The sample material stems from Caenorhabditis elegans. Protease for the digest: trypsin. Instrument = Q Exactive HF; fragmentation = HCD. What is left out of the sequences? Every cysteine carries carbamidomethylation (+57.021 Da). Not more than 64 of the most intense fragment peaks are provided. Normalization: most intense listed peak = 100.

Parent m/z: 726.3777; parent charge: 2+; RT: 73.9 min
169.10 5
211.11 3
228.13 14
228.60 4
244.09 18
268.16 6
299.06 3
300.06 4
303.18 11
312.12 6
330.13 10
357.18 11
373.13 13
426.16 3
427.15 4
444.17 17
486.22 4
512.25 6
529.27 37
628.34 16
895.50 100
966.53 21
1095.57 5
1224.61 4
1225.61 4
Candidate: INEEAPAVVPEQR - 0.99
Mods: none | Chemical formula: C62H102N18O22 | Matched intensity: 94% | Protein match: K+/Cl-Cotransporter (kcc-2, H2KZC3) | Residues whose order the peaks leave open: I1-N2, P6-V8, P10-E11, Q12-R13
Marked peaks:
303.18 → y2
529.27 → y4
628.34 → y5
895.50 → y8
966.53 → y9
1095.57 → y10
1224.61 → y11
228.13 → b2
357.18 → b3
486.22 → b4
512.25 → y4-NH3
211.11 → b2-NH3
169.10 → int. AP
244.09 → int. NE
268.16 → int. PAV
312.12 → int. EEA-H2O
330.13 → int. EEA
373.13 → int. NEE
444.17 → int. NEEA
1225.61 → y11+i